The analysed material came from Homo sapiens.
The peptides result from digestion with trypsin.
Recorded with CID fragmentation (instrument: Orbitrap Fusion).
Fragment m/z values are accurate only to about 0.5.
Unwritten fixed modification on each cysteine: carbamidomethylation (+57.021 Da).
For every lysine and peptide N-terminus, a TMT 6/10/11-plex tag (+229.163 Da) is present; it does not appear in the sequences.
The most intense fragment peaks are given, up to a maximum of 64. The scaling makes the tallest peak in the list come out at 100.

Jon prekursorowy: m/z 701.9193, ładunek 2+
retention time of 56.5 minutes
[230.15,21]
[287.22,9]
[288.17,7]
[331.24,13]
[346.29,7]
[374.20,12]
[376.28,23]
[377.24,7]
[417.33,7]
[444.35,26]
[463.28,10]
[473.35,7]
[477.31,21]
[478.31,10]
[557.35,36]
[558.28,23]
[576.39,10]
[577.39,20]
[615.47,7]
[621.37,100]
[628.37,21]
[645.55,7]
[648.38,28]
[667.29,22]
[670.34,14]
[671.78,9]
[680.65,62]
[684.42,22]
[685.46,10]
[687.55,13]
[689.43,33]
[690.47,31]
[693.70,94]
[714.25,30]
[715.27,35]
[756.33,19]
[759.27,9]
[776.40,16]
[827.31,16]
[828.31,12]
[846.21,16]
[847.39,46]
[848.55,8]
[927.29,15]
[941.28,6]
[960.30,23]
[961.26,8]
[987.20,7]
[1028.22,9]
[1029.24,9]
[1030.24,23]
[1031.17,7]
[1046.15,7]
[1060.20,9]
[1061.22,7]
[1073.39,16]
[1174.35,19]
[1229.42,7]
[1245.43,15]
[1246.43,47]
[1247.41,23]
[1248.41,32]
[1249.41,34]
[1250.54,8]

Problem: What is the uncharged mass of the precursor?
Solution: Neutral mass: 1401.824 Da; formula: (m/z − 1.00728) × 2.

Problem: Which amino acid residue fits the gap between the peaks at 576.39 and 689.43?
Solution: Gap of 113.04 observed, consistent with residue mass 113.08 for leucine or isoleucine (L/I).

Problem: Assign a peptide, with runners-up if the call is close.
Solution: GSPQDLVTK (99%)

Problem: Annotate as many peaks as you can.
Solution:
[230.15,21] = none
[287.22,9] = b(1)
[288.17,7] = none
[331.24,13] = none
[346.29,7] = a(2)
[374.20,12] = b(2)
[376.28,23] = y(1)
[377.24,7] = y(1) 13C
[417.33,7] = none
[444.35,26] = none
[463.28,10] = none
[473.35,7] = none
[477.31,21] = y(2)
[478.31,10] = none
[557.35,36] = none
[558.28,23] = none
[576.39,10] = y(3)
[577.39,20] = none
[615.47,7] = none
[621.37,100] = none
[628.37,21] = none
[645.55,7] = none
[648.38,28] = none
[667.29,22] = none
[670.34,14] = none
[671.78,9] = none
[680.65,62] = none
[684.42,22] = none
[685.46,10] = none
[687.55,13] = none
[689.43,33] = y(4)
[690.47,31] = none
[693.70,94] = prec-NH3++
[714.25,30] = b(5)
[715.27,35] = none
[756.33,19] = none
[759.27,9] = none
[776.40,16] = none
[827.31,16] = b(6)
[828.31,12] = none
[846.21,16] = none
[847.39,46] = none
[848.55,8] = none
[927.29,15] = none
[941.28,6] = none
[960.30,23] = none
[961.26,8] = none
[987.20,7] = none
[1028.22,9] = none
[1029.24,9] = none
[1030.24,23] = none
[1031.17,7] = none
[1046.15,7] = none
[1060.20,9] = none
[1061.22,7] = none
[1073.39,16] = none
[1174.35,19] = none
[1229.42,7] = none
[1245.43,15] = none
[1246.43,47] = none
[1247.41,23] = none
[1248.41,32] = none
[1249.41,34] = none
[1250.54,8] = none